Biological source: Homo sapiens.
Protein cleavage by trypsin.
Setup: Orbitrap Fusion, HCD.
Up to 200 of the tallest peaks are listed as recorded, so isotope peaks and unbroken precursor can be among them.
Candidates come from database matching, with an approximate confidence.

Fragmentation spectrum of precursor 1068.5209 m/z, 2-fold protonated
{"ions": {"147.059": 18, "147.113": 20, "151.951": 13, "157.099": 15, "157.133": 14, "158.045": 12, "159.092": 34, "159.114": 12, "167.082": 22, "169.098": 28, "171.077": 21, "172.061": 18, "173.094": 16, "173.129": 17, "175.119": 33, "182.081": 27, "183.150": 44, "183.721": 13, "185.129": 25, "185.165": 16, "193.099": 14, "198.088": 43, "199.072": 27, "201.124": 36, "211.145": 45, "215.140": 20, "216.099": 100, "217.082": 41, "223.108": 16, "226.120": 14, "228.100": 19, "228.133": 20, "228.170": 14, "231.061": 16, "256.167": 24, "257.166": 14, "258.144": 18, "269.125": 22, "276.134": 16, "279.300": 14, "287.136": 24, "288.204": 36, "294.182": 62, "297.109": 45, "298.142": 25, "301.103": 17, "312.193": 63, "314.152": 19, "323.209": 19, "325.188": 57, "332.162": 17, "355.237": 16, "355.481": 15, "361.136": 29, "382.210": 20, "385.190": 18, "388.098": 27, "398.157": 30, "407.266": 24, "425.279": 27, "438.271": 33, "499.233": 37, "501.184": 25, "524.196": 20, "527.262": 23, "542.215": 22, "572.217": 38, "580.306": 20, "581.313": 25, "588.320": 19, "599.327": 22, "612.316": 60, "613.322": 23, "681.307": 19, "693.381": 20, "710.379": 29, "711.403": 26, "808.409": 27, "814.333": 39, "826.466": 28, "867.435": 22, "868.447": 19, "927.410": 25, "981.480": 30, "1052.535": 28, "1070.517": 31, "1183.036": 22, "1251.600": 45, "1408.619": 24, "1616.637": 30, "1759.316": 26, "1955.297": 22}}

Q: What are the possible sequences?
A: NTAPLTLC[Propionamide]PLNIGSQGSTDY - secure

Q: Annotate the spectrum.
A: b2 (216.10); internal-PLT (312.19); internal-PLT-18 (294.18); internal-PLN (325.19); y12 (1251.60); y2 (297.11); b2-18 (198.09); y8 (814.33); internal-C[Propionamide]PLN (499.23); internal-PLNI (438.27); y3 (398.16); internal-GSTD (361.14); internal-PLTL (425.28); b2-17 (199.07); y1 (182.08); b7 (711.40); y9 (927.41); b3 (287.14); y13-17 (1408.62); y5 (542.22); internal-PLTLC[Propionamide] (599.33); b8-18 (867.44); b3-18 (269.13); y5-18 (524.20); b6-18 (580.31); internal-LC[Propionamide]P (385.19); internal-IGS (258.14)

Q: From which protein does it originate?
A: E3 ubiquitin-protein ligase TRIM21 (TRIM21, P19474), residues 456 to 475.